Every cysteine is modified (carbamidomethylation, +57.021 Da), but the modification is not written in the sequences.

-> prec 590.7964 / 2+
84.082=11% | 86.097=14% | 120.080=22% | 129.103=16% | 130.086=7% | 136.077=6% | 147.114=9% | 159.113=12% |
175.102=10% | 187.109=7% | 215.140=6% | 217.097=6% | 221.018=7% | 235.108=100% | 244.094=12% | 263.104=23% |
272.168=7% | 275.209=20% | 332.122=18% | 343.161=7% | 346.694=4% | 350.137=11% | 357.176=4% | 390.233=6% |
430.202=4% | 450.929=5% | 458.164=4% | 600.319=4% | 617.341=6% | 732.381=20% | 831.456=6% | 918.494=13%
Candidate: DFSVDQVDKK
Conf.: high, 99%
Modified residues: none
Formula: C51H81N13O19
Error: +0.9 ppm
Share of listed intensity explained: 73%
From protein: DNA topoisomerase 1 (topA, A0A0H2ZPV8)
Position in protein: 246-255
Protein's organism: Streptococcus pneumoniae
Stretches of unproven order: D1-F2, V4-V7
Identified fragments: imm(K-NH3) 84.082; imm(F) 120.080; y1-H2O 129.103; y1-NH3 130.086; y1 147.114; internal SV-CO 159.113; internal SV 187.109; a2 235.108; internal DQ 244.094; b2 263.104; y2 275.209; b3-H2O 332.122; internal VDQ 343.161; b3 350.137; y3 390.233; y7 831.456; y8 918.494

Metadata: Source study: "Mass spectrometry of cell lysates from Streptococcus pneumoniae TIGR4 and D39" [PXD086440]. Organisms in this study: Streptococcus pneumoniae TIGR4 and Streptococcus pneumoniae D39. Conditions of this sample: strain: TIGR4; genotype: wild type; material: cell lysate; extract: size-exclusion fractions 4-5, >10 kDa, SDS-PAGE band. Digestion protease: trypsin. Acquired on Q Exactive HF.